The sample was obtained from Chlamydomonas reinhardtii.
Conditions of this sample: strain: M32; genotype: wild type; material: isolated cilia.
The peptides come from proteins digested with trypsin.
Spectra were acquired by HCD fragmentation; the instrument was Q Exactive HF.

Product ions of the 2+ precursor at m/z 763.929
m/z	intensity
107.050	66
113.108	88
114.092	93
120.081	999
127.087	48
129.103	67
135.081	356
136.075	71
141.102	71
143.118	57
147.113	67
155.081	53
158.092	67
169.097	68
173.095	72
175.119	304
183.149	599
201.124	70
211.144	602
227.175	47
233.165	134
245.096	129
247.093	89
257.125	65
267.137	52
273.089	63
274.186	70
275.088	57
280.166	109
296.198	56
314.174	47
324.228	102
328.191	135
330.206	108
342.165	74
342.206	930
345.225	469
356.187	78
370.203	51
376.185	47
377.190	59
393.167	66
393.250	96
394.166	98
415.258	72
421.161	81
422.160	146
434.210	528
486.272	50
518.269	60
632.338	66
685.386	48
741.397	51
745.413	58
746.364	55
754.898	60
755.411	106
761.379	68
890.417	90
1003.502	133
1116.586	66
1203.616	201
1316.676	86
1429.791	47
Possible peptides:
1. PLLSLIEETADGIR | very strong, 99%
Mods: none
Elemental formula: C67H115N17O23
Matched intensity: 33%
Backbone bonds with an ion: 10 of 13
Cleavage: one end was not made by the enzyme
Order taken from the database: T9-D11, G12-I13
Annotation: 158.092 y1-NH3, 175.119 y1, 183.149 a2, 211.144 b2, 324.228 b3, 345.225 y3, 393.250 b4-H2O, 632.338 y6, 755.411 precursor-NH3(2+), 761.379 y7, 890.417 y8, 1003.502 y9, 1116.586 y10, 1203.616 y11, 1429.791 y13